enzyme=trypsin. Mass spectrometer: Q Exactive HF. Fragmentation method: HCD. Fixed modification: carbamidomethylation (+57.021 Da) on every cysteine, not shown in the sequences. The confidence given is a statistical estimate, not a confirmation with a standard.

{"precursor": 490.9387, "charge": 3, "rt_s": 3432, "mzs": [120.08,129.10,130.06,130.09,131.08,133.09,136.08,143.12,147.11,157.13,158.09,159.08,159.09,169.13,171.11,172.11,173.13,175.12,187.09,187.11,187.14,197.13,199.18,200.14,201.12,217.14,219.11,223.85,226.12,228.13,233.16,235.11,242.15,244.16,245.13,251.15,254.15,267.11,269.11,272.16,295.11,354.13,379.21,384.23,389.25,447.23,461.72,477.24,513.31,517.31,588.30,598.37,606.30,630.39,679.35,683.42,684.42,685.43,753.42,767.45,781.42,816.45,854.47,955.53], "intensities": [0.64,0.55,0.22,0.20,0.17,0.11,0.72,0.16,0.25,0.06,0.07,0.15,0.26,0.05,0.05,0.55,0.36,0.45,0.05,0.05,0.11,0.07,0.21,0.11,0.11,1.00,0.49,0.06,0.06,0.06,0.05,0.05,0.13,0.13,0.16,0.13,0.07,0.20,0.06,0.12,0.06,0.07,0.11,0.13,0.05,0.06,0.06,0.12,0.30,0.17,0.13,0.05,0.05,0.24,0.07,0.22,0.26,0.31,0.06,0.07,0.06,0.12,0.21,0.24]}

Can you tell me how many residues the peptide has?
Length: 13 residues.

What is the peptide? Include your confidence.
MISALTSHLQTLR
Estimated confidence: near certain

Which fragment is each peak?
a2 at 217.14 | y1 at 175.12 | y5 at 630.39 | y8 at 955.53 | y7 at 854.47 | y4 at 517.31 | b2 at 245.13 | y6++ at 384.23 | internal HLQ at 379.21 | y6 at 767.45 | y1-NH3 at 158.09 | y3 at 389.25

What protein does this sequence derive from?
Protein DOP1A (Dop1a, Q8BL99), residues 510 to 522.

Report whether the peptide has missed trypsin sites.
No site was missed.

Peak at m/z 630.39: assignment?
m/z: 630.39 | Ion: y5 | Description: the last 5 residues (LQTLR), charge 1+